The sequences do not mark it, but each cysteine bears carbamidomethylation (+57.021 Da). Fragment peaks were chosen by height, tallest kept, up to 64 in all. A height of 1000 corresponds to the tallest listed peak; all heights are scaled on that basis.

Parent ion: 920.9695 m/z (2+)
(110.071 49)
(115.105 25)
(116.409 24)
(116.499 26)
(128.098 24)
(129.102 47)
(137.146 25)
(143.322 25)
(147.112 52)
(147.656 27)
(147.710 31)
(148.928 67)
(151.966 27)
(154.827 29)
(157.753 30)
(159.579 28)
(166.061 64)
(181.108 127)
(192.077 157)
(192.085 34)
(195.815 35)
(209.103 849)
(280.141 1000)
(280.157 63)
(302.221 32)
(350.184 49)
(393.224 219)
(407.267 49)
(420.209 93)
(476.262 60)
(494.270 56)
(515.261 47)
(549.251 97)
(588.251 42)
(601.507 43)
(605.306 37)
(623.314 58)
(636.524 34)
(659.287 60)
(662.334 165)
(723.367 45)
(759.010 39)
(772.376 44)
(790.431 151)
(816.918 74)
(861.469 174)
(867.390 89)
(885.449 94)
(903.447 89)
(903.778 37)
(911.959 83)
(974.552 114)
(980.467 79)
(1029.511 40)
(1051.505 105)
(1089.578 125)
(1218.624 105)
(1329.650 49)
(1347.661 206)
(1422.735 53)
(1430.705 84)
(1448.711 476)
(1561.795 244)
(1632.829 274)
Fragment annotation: b3 280.141 | b2 209.103 | y13 1448.711 | y15 1632.829 | y14 1561.795 | b4 393.224 | y12 1347.661 | y8 861.469 | y6 662.334 | y7 790.431 | a2 181.108 | y10 1089.578 | y9 974.552 | b10 1051.505 | y11 1218.624 | y5 549.251 | y16^2 885.449 | y4 420.209 | b8 867.390 | y13-18 1430.705 | parent-18^2 911.959 | b9 980.467 | y15^2 816.918 | b5-18 476.262 | b6 623.314 | b5 494.270 | y1 147.112 | immonium H 110.071 | y12-18 1329.650 | y1-18 129.102 | b6-18 605.306
Leading candidate: AHAITEEDIAKLEGSEK (prob. 99%)
PTMs: none; Error: +1.6 ppm; Matched intensity: 79%; Bond coverage: 14 of 16; Stretches of unproven order: G14-E16

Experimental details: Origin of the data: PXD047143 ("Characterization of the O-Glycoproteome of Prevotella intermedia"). The sample originates from Prevotella intermedia ATCC 25611 = DSM 20706. Sample details: strain: ATCC 25611. Proteins were digested with trypsin. Tandem mass spectra were obtained on Orbitrap Fusion Lumos.